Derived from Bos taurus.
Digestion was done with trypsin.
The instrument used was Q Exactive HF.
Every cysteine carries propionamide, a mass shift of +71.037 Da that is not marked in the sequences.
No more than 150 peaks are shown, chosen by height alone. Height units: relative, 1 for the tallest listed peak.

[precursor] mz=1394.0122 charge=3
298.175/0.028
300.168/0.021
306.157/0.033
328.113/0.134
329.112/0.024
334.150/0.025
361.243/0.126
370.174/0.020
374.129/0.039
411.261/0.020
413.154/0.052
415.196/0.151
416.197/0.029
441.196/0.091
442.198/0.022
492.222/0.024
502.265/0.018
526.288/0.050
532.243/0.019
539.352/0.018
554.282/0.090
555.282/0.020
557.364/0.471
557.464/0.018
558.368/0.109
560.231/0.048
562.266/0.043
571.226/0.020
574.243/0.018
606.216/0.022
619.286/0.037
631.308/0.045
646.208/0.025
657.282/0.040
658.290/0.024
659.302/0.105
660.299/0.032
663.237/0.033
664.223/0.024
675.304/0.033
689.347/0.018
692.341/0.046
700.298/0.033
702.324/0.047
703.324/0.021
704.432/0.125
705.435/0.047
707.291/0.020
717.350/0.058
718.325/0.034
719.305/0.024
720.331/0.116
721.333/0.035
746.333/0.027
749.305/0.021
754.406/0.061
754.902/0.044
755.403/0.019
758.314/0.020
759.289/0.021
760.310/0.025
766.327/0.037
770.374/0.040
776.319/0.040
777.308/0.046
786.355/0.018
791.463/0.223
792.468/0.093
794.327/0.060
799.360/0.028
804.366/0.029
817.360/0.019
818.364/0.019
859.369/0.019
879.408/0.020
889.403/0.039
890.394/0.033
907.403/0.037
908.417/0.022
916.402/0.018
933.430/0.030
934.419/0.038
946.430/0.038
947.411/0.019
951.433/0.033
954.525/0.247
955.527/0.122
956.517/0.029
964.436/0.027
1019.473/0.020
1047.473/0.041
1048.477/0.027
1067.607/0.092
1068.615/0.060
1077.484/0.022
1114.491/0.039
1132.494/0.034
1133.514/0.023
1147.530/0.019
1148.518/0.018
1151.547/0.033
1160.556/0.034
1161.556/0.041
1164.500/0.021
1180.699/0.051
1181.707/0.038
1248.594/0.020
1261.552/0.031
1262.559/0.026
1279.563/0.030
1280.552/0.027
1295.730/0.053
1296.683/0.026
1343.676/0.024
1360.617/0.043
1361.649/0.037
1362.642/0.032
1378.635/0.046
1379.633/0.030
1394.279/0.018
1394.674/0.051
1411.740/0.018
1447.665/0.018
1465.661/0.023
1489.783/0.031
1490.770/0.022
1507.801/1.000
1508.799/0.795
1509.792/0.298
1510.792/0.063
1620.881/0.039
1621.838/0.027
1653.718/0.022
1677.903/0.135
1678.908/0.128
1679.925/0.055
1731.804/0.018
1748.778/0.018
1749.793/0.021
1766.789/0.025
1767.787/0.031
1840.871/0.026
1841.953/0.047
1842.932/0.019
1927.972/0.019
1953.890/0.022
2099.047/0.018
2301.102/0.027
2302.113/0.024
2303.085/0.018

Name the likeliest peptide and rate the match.
  DIWFGTPEGEFVSMGIISDGNSYGIPDDLLYSFPVTIK	99%

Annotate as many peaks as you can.
298.175 = internal PVT; 300.168 = internal IW; 328.113 = internal PDD; 361.243 = y3; 374.129 = internal SDGN; 411.261 = internal PVTI; 415.196 = b3; 416.197 = b3 13C; 441.196 = internal IPDD; 442.198 = internal IPDD 13C; 492.222 = internal WFGT; 539.352 = y5-H2O; 554.282 = internal PDDLL; 555.282 = internal PDDLL 13C; 557.364 = y5; 558.368 = y5 13C; 560.231 = internal PEGEF; 562.266 = b4; 619.286 = b5; 659.302 = internal PEGEFV; 660.299 = internal PEGEFV 13C; 692.341 = a6; 702.324 = b6-H2O; 703.324 = b6-H2O 13C; 704.432 = y6; 705.435 = y6 13C; 720.331 = b6; 721.333 = b6 13C; 754.406 = y13++; 754.902 = y13++ 13C; 755.403 = y13++ 13C2; 791.463 = y7; 792.468 = y7 13C; 946.430 = b8; 954.525 = y8; 955.527 = y8 13C; 1067.607 = y9; 1068.615 = y9 13C; 1114.491 = b10-H2O; 1132.494 = b10; 1180.699 = y10; 1181.707 = y10 13C; 1261.552 = b11-H2O; 1262.559 = b11-H2O 13C; 1279.563 = b11; 1295.730 = y11; 1360.617 = b12-H2O; 1378.635 = b12; 1379.633 = b12 13C; 1447.665 = b13-H2O; 1465.661 = b13; 1489.783 = y13-H2O; 1507.801 = y13; 1508.799 = y13 13C; 1509.792 = y13 13C2; 1510.792 = y13 13C3; 1620.881 = y14; 1653.718 = b15; 1677.903 = y15; 1678.908 = y15 13C; 1679.925 = y15 13C2; 1748.778 = b16-H2O; 1749.793 = b16-H2O 13C; 1766.789 = b16; 1767.787 = b16 13C; 1927.972 = y17; 2099.047 = y19; 2301.102 = y21; 2302.113 = y21 13C

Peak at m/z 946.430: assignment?
The signal at m/z 946.430 corresponds to b8, namely the first 8 residues (DIWFGTPE), charge 1+.

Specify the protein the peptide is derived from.
Malate dehydrogenase, cytoplasmic (MDH1, Q3T145), residues 256 to 293.